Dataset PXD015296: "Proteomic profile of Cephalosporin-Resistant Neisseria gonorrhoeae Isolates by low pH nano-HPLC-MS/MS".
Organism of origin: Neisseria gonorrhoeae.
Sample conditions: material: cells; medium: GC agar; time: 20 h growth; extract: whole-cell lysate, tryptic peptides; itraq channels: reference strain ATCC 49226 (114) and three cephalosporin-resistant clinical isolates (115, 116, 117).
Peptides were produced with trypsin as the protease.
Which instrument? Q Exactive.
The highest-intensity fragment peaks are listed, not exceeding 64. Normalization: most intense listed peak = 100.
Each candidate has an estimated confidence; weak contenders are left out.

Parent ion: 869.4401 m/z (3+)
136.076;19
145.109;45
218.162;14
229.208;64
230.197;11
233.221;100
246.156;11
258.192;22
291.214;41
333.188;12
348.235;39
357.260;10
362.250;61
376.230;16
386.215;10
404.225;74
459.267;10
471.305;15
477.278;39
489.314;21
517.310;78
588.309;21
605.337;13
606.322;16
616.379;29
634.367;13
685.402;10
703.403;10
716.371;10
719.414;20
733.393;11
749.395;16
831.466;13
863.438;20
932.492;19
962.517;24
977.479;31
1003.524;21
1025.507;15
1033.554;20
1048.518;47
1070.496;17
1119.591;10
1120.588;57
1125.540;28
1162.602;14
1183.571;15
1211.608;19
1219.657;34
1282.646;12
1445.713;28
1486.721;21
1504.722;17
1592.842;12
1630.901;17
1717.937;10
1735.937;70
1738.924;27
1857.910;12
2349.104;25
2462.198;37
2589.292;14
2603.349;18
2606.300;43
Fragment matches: none
Peptide matches: no peptide assigned